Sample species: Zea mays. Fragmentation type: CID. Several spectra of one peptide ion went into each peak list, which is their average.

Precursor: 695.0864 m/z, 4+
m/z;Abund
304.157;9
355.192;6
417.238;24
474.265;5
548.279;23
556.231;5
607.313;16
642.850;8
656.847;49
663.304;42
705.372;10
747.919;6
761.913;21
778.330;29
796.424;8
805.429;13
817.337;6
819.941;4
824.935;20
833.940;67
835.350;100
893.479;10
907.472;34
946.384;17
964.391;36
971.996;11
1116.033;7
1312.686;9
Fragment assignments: 304.157: y2, 417.238: y3, 548.279: y4, 663.304: y5, 778.330: y6, 835.350: y7, 964.391: y8, 556.231: y9(2+), 607.313: b10(2+), 1312.686: b11, 656.847: b11(2+), 705.372: b12(2+), 761.913: b13(2+), 805.429: b14(2+), 833.940: b15(2+), 907.472: b16(2+), 971.996: b17(2+), 817.337: y7-H2O, 946.384: y8-H2O, 796.424: b14-H2O(2+), 824.935: b15-H2O(2+)
Peptide: [+42.0106]-VGYNPDKIHFVPISGFEGDN[+0.9840]MIER
Conf.: moderate, 80%
Next best: VGYNPDK[+42.0106]IHFVPISGFEGDN[+0.9840]MIER - very weak, 20%
These differ only in where the modification sits.
Source protein: Elongation factor 1-alpha (EF1A, Q41803) | Protein positions: 181-204 | Protein's organism: Zea mays